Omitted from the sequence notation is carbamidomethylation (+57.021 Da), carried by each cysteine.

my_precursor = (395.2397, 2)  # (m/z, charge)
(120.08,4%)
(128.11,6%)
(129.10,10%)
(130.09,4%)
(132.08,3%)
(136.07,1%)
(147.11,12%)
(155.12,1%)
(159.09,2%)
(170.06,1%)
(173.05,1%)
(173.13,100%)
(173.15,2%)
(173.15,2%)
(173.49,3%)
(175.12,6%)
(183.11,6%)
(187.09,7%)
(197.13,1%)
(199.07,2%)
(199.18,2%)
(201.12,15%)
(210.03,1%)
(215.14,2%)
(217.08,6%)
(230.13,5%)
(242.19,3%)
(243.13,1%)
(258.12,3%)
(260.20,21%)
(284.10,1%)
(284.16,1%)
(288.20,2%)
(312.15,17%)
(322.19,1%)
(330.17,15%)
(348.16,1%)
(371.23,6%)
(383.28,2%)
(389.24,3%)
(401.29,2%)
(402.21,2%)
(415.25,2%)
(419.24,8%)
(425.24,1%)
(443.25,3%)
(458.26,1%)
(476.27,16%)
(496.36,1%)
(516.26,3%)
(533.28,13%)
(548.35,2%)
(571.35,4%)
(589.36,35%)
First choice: SILSELK - 0.50; alternatively SLLSELK - 0.50
The I/L forms fit the peaks equally well.
Peak annotations, taking the likeliest candidate:
  147.11 y1
  260.20 y2
  389.24 y3
  476.27 y4
  589.36 y5
  201.12 b2
  129.10 y1-18
  130.09 y1-17
  242.19 y2-18
  371.23 y3-18
  458.26 y4-18
  230.13 y4-17(2+)
  571.35 y5-18
  183.11 b2-18
  173.13 a2
  199.07 int SE-18
  215.14 int EL-28
  217.08 int SE
  243.13 int EL
  312.15 int LSE-18
  330.17 int LSE
  443.25 int ILSE

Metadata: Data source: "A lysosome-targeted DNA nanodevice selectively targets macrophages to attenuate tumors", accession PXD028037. This one is from Mus musculus. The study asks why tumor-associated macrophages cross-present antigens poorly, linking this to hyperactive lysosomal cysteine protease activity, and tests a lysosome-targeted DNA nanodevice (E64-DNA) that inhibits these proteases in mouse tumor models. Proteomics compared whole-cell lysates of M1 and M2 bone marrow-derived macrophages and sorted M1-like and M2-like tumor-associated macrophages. Protease: trypsin. Acquisition details: instrument Orbitrap Fusion Lumos, fragmentation HCD.